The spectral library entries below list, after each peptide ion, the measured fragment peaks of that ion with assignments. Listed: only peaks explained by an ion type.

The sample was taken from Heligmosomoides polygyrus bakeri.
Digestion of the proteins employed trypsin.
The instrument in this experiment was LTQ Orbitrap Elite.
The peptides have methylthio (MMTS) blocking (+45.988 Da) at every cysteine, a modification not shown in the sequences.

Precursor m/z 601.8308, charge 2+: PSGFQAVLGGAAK
120.080 21 F immonium
130.085 14 y1-NH3
147.113 34 y1
167.082 6 b2-H2O
185.093 66 b2
218.149 26 y2
224.107 27 b3-H2O
272.159 5 y3-NH3
276.136 7 internal FQ
289.187 8 y3
299.172 5 internal QAV
333.157 6 internal GFQ
346.208 14 y4
361.187 63 a4
389.183 32 b4
403.230 62 y5
407.746 3 y9²⁺
420.189 6 internal SGFQ
481.270 5 y10²⁺
516.309 73 y6
553.295 5 y12²⁺
615.385 49 y7
686.417 93 y8
772.438 4 a8
797.456 21 y9-NH3
800.430 10 b8
814.480 62 y9
914.477 6 b10
985.513 8 b11
1018.570 79 y11
1056.561 5 b12
1105.602 100 y12
Reliability: 99%

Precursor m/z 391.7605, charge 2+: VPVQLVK
130.085 3 y1-NH3
147.112 7 y1
169.133 10 a2
197.128 7 b2
246.181 2 y2
325.187 8 internal PVQ
342.226 100 y6²⁺
359.265 3 y3
424.255 1 b4
438.271 10 internal PVQL
487.324 9 y4
509.345 1 a5
537.340 6 b5
586.393 15 y5
683.445 32 y6
Reliability: 99%